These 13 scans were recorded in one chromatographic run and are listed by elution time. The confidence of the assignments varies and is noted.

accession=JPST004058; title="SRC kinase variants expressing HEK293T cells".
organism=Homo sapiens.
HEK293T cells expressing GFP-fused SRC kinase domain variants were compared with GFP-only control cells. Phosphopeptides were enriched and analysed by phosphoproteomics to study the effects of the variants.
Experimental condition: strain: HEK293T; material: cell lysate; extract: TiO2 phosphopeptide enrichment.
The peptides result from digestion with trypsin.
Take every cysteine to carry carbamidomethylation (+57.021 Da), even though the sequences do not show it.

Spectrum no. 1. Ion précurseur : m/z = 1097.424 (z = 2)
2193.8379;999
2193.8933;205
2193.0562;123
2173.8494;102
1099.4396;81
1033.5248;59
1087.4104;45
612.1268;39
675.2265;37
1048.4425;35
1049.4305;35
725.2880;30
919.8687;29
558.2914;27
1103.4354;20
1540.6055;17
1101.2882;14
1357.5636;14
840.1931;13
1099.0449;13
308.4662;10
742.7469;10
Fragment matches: 558.2914: y5 | 725.2880: y6 +S[+79.9663] | 1357.5636: y11 | 919.8687: y15^2 | 1048.4425: p-98^2 | 2193.8379: p
Possible identities:
- [-17.0265]-QEDTENHPKT[+79.9663]PES[+79.9663]APENK, 0.55
- other, 0.45

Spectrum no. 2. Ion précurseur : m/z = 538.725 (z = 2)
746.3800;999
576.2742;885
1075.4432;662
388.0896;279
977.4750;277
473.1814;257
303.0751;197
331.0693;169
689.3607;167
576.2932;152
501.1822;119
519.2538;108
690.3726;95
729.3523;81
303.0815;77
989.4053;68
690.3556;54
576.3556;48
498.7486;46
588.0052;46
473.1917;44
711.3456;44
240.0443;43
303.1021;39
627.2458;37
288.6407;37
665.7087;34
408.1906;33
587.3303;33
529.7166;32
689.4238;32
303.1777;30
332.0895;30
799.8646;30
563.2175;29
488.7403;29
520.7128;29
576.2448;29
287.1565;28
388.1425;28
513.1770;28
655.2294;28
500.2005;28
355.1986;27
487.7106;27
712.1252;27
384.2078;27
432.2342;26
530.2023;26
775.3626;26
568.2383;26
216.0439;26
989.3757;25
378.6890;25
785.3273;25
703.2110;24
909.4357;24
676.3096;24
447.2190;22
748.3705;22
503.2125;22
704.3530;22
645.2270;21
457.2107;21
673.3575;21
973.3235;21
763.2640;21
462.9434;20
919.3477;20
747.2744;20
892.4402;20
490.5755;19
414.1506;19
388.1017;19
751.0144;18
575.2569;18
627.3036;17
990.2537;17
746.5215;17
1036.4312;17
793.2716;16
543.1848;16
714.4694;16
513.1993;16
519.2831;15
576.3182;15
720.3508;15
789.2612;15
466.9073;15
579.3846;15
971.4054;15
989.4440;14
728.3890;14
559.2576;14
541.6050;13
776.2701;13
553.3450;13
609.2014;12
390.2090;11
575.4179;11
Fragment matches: 303.1777: y2 +QR | 519.2538: y4 +SE | 576.2742: y5 +G | 288.6407: y5^2 | 689.3607: y6 +L | 746.3800: y7 +G | 989.4053: y8 +Y[+79.9663] | 331.0693: b2 +SY[+79.9663] | 388.0896: b3 +G | 501.1822: b4 +L | 645.2270: b6 +GS | 729.3523: y7-17 | 971.4054: y8-18 | 303.0751: a2 | 473.1814: a4 | 529.7166: p-18^2 | 216.0439: Imm-Y(ph)
Possible identities:
- SY[+79.9663]GLGSEQR, 0.99

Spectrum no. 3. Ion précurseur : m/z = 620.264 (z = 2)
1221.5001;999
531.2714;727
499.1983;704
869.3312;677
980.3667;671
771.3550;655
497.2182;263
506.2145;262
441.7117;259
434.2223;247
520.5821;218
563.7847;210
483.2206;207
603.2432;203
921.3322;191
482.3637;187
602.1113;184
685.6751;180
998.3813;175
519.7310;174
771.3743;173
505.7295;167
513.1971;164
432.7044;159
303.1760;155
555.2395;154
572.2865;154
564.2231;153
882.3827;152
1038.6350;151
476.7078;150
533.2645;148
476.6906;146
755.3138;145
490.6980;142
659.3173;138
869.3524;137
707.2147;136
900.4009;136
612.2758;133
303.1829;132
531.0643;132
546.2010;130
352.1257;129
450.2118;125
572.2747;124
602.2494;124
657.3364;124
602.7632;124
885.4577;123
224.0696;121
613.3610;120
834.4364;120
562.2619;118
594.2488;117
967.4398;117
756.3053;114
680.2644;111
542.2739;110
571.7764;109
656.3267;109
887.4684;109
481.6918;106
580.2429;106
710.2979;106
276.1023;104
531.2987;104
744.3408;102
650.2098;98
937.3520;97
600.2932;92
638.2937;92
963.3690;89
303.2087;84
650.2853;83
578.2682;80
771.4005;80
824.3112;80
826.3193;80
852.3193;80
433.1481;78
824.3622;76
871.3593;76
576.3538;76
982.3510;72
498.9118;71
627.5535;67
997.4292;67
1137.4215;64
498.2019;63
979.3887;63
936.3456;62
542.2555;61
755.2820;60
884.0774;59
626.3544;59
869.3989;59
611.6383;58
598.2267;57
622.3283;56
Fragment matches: 303.1760: y3 +GAR | 434.2223: y4 +M | 531.2714: y5 +P | 755.2820: y7 +GS[+79.9663] | 869.3312: y8 +N | 499.1983: y9^2 +Q | 542.2555: b5 | 937.3520: b8 +S[+79.9663]PM | 600.2932: y6-98 | 680.2644: y6-18 | 771.3550: y8-98 | 852.3193: y8-17 | 979.3887: y9-18 | 980.3667: y9-17 | 450.2118: y9-98^2 | 967.4398: b10-98
Possible identities:
- LEQNGS[+79.9663]PMGAR, 0.99

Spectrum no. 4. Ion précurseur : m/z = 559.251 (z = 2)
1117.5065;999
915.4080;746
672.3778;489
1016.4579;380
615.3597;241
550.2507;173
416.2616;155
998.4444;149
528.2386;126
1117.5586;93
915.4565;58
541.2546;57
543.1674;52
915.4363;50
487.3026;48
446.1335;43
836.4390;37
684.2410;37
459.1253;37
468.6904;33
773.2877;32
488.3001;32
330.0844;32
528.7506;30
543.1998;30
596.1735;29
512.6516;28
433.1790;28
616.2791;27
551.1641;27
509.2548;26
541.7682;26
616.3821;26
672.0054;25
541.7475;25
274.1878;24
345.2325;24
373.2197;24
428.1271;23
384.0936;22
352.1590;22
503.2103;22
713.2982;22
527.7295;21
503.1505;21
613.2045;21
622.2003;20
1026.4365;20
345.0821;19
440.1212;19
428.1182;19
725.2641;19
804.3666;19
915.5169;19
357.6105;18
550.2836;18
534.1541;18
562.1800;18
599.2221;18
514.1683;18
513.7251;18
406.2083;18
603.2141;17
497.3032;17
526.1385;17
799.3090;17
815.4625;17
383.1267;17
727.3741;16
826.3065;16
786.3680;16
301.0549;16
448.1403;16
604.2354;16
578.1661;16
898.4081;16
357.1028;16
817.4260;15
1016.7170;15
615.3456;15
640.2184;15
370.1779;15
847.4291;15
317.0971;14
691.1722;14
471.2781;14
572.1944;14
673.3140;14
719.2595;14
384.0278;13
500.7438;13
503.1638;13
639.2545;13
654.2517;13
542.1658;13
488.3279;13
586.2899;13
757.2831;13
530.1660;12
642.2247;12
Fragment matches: 274.1878: y2 +VR | 416.2616: y4 +AA | 487.3026: y5 +A | 615.3597: y7 +GA | 672.3778: y8 +G | 915.4080: y9 +Y[+79.9663] | 1016.4579: y10 +T | 446.1335: b3 +TTY[+79.9663] | 503.1505: b4 +G | 773.2877: b8 | 998.4444: y10-18 | 428.1182: b3-18 | 542.1658: b5-18 | 613.2045: b6-18 | 684.2410: b7-18 | 826.3065: b9-18 | 550.2507: p-18^2 | 1117.5065: p | 345.0821: int(TY[+79.9663]) | 459.1253: int(TY[+79.9663]GG)
Possible identities:
- TTY[+79.9663]GGAAAAVR, 0.90

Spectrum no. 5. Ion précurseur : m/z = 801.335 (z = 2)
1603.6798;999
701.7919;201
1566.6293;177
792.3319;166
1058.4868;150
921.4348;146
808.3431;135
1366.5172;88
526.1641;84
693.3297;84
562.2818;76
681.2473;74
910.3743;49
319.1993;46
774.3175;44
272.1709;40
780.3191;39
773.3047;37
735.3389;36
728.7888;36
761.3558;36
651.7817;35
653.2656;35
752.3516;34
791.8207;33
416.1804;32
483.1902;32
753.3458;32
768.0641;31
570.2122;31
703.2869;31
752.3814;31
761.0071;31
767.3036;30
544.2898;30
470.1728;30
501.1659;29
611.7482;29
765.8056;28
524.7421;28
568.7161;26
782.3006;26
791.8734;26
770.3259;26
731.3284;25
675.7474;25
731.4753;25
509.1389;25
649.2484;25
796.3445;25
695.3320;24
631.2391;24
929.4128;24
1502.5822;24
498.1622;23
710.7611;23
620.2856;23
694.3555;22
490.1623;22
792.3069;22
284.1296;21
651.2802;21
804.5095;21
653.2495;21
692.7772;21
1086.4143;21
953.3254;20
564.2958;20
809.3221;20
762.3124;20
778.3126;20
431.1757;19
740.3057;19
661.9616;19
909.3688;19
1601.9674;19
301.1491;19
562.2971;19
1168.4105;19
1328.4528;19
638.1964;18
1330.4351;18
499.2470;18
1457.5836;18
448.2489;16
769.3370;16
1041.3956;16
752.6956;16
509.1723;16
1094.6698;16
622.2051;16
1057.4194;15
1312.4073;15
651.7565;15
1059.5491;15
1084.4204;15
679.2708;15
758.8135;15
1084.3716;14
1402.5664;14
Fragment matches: 319.1993: y3 +TAK | 448.2489: y4 +E | 562.2818: y5 +N | 693.3297: y6 +M | 808.3431: y7 +D | 921.4348: y8 +L | 1058.4868: y9 +H | 1402.5664: y11 +TY[+79.9663] | 701.7919: y11^2 | 765.8056: y12^2 +Q | 301.1491: b3 +AQT | 681.2473: b5 +Y[+79.9663]H | 692.7772: b11^2 | 284.1296: b3-17 | 526.1641: b4-18 | 568.7161: b9-18^2 | 1366.5172: b11-18 | 752.3516: p-98^2 | 792.3319: p-18^2 | 416.1804: int(NETA) | 490.1623: int(DMNE)
Possible identities:
- AQTY[+79.9663]HLDMNETAK, 0.99

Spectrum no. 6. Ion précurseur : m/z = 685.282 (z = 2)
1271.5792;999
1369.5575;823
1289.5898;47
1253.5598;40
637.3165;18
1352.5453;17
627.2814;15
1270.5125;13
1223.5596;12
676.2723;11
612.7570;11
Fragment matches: 676.2723: p-18^2 | 1369.5575: p
Possible identities:
- SSFFS[+79.9663]DRGSGSR, 0.15
- SSFFSDRGS[+79.9663]GSR, 0.15
- SSFFSDRGSGS[+79.9663]R, 0.10
- S[+79.9663]SFFSDRGSGSR, 0.10
- other, 0.50

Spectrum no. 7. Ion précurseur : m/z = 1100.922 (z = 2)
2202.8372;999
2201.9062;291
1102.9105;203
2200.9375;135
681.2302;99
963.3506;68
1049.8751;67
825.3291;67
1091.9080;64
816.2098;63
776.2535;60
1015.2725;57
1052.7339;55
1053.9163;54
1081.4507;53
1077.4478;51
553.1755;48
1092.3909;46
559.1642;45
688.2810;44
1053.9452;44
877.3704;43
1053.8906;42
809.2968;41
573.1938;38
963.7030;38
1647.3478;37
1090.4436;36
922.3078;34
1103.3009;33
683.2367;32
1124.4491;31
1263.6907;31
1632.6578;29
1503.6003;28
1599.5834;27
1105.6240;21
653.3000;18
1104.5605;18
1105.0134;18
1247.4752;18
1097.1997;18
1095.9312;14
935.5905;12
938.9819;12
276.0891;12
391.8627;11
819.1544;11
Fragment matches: 1077.4478: y8 | 553.1755: b4 | 681.2302: b5 +Q | 809.2968: b6 +Q | 1503.6003: y12-17 | 1091.9080: p-18^2 | 1092.3909: p-17^2
Possible identities:
- NCDYQQEADNSCIY[+79.9663]VNK, 0.75
- NCDYQQEADNS[+79.9663]CIYVNK, 0.15

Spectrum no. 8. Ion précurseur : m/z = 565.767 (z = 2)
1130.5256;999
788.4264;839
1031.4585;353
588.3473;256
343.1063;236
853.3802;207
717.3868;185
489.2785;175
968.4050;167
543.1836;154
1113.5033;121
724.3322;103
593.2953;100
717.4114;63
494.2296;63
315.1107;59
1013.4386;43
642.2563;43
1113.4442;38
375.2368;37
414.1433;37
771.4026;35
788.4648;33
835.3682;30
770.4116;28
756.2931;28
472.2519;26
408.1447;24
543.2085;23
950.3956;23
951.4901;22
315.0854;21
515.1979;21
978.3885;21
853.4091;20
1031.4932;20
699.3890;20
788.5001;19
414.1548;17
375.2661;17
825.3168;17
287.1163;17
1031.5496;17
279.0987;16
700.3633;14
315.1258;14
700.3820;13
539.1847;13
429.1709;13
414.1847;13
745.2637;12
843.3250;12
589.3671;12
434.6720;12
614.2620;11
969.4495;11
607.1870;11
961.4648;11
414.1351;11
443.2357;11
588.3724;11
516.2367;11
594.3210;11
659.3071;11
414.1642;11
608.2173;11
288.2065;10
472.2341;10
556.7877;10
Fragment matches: 288.2065: y2 +LR | 375.2368: y3 +S | 489.2785: y4 +N | 588.3473: y5 +V | 717.3868: y6 +E | 788.4264: y7 +A | 1031.4585: y8 +Y[+79.9663] | 516.2367: y8^2 | 343.1063: b2 +VY[+79.9663] | 414.1433: b3 +A | 543.1836: b4 +E | 642.2563: b5 +V | 756.2931: b6 +N | 843.3250: b7 +S | 472.2519: y4-17 | 699.3890: y6-18 | 700.3633: y6-17 | 770.4116: y7-18 | 771.4026: y7-17 | 1013.4386: y8-18 | 825.3168: b7-18 | 315.1107: a2 | 614.2620: a5 | 1130.5256: p
Possible identities:
- VY[+79.9663]AEVNSLR, 0.99

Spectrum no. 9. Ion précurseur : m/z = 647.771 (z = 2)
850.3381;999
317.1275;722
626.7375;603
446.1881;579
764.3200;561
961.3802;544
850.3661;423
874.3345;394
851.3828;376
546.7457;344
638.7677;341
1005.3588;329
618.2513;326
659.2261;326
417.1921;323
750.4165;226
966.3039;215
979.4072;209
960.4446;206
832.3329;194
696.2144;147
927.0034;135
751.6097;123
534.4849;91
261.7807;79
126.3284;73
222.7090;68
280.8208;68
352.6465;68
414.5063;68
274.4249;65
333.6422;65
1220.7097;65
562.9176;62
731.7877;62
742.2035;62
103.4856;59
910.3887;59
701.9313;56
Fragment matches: 850.3381: y6 | 317.1275: b3 +CGV | 832.3329: y6-18 | 961.3802: y7-17 | 1005.3588: b8-18 | 638.7677: p-18^2
Possible identities:
- CGVQSFY[+79.9663]TPR, 0.45
- CGVQSFYT[+79.9663]PR, 0.10
- other, 0.45

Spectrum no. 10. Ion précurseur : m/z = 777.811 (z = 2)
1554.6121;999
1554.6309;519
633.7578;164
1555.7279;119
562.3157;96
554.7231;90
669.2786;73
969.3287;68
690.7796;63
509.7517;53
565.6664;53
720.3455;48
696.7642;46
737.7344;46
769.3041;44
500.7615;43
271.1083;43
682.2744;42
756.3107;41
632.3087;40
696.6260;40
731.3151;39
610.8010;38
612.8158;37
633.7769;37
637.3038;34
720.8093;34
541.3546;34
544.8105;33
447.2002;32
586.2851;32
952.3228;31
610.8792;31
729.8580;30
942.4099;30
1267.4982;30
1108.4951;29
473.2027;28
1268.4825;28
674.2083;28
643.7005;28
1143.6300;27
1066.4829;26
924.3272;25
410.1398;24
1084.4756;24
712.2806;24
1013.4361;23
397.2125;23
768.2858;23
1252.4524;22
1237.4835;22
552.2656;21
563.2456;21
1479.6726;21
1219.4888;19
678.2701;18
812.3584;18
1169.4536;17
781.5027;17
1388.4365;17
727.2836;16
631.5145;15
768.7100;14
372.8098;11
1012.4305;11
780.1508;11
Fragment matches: 1169.4536: y9 | 633.7578: y10^2 +P | 690.7796: y11^2 +N | 473.2027: b5 | 586.2851: b6 +I | 271.1083: b3-18 | 769.3041: p-17^2 | 1554.6121: p
Possible identities:
- SSNPSISDDSY[+79.9663]FR, 0.55
- SSNPSISDDS[+79.9663]YFR, 0.20
- SSNPSIS[+79.9663]DDSYFR, 0.15

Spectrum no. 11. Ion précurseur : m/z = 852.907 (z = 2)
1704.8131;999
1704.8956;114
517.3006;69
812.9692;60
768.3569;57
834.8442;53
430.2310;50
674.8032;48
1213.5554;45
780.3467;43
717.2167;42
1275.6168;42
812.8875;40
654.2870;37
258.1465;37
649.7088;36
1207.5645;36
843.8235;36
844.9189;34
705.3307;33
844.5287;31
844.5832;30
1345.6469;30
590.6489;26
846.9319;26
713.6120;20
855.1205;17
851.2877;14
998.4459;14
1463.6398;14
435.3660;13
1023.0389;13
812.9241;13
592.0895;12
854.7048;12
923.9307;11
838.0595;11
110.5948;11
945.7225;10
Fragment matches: 430.2310: y4 | 1463.6398: y13 | 517.3006: b5 | 258.1465: y2-18 | 780.3467: y14-17^2 | 1704.8131: p
Possible identities:
- KLSSTSVY[+79.9663]DLTPGEK, 0.35
- KLSSTSVYDLT[+79.9663]PGEK, 0.10
- KLSSTS[+79.9663]VYDLTPGEK, 0.10
- other, 0.45

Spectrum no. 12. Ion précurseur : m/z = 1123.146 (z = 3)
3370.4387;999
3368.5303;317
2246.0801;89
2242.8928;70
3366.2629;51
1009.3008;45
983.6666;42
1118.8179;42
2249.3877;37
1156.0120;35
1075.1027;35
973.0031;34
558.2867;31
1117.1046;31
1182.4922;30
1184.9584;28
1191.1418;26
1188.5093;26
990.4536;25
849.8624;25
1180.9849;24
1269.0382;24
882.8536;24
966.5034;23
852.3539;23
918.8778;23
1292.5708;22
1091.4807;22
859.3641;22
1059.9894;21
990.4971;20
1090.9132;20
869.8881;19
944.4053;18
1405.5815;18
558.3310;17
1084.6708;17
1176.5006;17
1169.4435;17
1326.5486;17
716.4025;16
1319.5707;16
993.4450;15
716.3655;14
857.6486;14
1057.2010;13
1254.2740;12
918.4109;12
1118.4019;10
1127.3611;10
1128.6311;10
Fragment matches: 558.2867: y5 | 716.3655: y7 +GT | 918.4109: y9 +SD | 1319.5707: y25^2 | 944.4053: b8 | 1269.0382: b23^2 | 1326.5486: b24^2 +D | 1405.5815: b26^2 +GT | 993.4450: y20-98^2 | 1180.9849: b21-18^2 | 1176.5006: b22-98^2
Possible identities:
- REESPMDVDQPS[+79.9663]PSAQDTQSIASDGTPQGEK, 0.25
- REESPMDVDQPSPSAQDTQS[+79.9663]IASDGTPQGEK, 0.15
- REESPMDVDQPSPSAQDT[+79.9663]QSIASDGTPQGEK, 0.05
- REESPMDVDQPSPS[+79.9663]AQDTQSIASDGTPQGEK, 0.05
- other, 0.50

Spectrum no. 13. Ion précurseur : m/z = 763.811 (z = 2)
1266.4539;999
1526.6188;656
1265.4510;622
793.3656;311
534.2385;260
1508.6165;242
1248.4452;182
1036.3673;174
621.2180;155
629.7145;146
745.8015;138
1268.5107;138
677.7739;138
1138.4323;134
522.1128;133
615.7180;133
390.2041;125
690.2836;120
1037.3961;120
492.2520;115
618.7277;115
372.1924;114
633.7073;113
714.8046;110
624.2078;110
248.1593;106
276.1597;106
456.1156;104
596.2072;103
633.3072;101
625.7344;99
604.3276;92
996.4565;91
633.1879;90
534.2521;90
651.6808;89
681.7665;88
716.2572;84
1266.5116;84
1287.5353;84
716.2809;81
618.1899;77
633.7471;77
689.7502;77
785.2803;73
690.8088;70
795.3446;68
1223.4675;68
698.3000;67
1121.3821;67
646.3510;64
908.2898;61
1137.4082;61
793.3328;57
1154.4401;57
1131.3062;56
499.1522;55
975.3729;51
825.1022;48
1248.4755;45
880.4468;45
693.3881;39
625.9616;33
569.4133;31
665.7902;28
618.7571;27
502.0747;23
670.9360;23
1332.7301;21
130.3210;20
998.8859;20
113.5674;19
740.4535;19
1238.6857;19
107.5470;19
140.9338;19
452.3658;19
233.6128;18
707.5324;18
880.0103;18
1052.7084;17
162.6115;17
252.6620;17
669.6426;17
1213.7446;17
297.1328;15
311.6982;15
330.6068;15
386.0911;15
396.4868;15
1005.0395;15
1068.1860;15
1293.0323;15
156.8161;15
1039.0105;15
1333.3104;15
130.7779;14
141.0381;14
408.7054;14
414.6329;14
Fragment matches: 276.1597: y2 +EK | 534.2385: y4 +EE | 633.3072: y5 +V | 793.3328: y6 +C | 1036.3673: y7 +Y[+79.9663] | 1137.4082: y8 +T | 1266.4539: y9 +E | 690.2836: y10^2 +L | 390.2041: b3 +FLE | 1248.4452: y9-18 | 681.7665: y10-17^2 | 372.1924: b3-18 | 716.2809: b5-18 | 975.3729: b7-18
Possible identities:
- FLETY[+79.9663]CVEEEK, 0.99